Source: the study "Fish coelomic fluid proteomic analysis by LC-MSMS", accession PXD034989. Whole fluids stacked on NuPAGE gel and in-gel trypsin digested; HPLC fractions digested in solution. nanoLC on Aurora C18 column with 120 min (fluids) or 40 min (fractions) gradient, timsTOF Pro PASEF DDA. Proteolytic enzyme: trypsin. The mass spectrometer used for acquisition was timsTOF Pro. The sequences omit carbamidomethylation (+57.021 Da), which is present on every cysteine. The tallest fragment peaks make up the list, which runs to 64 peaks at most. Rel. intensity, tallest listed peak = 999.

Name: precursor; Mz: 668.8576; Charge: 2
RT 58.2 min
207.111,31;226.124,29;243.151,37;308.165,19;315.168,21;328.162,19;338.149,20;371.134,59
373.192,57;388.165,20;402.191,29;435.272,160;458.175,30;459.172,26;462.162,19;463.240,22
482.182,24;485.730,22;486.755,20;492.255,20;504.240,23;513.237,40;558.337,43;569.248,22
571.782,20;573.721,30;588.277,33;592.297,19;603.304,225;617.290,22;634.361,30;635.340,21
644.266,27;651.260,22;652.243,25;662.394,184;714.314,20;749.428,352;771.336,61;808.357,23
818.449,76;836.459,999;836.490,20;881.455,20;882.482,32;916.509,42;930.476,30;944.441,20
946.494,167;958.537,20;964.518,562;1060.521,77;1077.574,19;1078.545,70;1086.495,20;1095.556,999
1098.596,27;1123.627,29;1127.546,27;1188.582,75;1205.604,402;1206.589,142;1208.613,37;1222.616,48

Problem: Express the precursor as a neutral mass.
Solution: 1335.701 Da [(m/z − 1.00728) × 2].

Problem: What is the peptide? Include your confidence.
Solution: LQMQSSNIFLR (0.99)

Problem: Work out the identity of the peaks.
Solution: y3+ at 435.27, y5+ at 662.39, y6+ at 749.43, y7+ at 836.46, y8+ at 964.52, y9+ at 1095.56, b3+ at 373.19, b5+ at 588.28, y7-H2O+ at 818.45, y8-H2O+ at 946.49, y9-NH3+ at 1078.55, y10-H2O+ at 1205.60, y10-NH3+ at 1206.59, y10-H2O++ at 603.30, b7-H2O+ at 771.34, internal SNI at 315.17, internal QMQ at 388.17

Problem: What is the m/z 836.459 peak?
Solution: You are looking at y7+ at m/z 836.459, which corresponds to the last 7 residues (SSNIFLR), charge 1+.

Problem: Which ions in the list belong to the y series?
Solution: y3, y5, y6, y7, y8 and y9.

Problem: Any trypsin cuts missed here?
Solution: None were missed.

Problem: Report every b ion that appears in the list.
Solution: b3 and b5.